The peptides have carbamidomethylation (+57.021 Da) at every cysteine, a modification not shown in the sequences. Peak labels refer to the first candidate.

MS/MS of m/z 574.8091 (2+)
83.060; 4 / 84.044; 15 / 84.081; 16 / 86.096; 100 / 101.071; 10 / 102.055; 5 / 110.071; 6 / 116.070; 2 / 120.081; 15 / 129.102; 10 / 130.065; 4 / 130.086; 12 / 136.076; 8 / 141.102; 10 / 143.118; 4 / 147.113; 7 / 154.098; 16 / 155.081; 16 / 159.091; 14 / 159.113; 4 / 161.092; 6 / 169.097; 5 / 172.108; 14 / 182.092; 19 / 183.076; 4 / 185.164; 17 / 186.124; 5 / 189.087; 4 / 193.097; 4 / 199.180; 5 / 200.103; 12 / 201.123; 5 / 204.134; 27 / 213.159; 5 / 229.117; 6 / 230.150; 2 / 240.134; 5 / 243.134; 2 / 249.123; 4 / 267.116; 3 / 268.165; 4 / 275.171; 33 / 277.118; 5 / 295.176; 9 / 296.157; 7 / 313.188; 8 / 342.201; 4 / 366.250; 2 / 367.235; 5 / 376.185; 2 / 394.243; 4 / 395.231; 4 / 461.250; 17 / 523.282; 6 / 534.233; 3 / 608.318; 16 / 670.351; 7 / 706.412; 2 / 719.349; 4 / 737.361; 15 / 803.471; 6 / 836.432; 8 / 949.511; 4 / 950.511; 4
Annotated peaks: nothing assigned
Proposed peptide: no peptide assigned
Measured neutral mass: 1147.604 Da

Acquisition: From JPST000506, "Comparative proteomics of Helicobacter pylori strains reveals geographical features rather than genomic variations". The sample: organism: Helicobacter pylori. Protease for the digest: trypsin.